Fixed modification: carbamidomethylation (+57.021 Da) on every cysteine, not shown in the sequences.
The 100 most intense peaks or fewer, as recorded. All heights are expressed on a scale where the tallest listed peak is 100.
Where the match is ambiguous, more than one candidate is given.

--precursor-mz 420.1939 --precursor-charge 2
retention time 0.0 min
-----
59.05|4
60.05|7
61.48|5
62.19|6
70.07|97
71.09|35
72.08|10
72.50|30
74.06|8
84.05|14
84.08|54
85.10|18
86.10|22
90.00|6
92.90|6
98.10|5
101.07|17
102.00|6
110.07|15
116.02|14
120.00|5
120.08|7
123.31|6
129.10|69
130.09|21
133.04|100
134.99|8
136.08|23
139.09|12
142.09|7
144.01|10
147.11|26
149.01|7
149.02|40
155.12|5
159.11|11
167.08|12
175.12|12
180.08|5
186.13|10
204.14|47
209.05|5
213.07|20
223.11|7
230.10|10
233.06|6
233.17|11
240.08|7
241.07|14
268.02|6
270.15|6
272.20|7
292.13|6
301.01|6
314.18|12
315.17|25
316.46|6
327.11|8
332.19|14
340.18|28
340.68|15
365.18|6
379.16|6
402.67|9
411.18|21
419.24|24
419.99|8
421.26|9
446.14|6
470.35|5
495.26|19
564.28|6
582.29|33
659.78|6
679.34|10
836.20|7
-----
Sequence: CPSYQGK (very likely)
Formula: C35H54N10O12S
Precursor mass error: +10.6 ppm
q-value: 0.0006
Protein match: Class I small soluble cyt c (naxS, Q1Q7P3)
Taxon: Kuenenia stuttgartiensis
Annotation:
60.05  S immonium
70.07  P immonium
84.05  Q-17 immonium
84.08  K-17 immonium
101.07  Q immonium
129.10  y1-18
130.09  y1-17
133.04  a1
136.08  Y immonium
147.11  y1
186.13  y2-18
204.14  y2
230.10  a2
240.08  b2-18
292.13  int YQ
314.18  y3-18
315.17  y3-17
327.11  b3-18
332.19  y3
340.18  y6^2+
340.68  y6^2+ iso1
379.16  int SYQ
411.18  precursor-18^2+
495.26  y4
564.28  y5-18
582.29  y5
679.34  y6

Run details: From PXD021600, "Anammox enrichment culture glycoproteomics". Species in the dataset: Candidatus Kuenenia stuttgartensis and Candidatus Brocadia sapporoensis. Conditions of this sample: material: enrichment culture biomass. Peptides were generated by digestion with trypsin. Note that the data were acquired on Q Exactive with HCD fragmentation.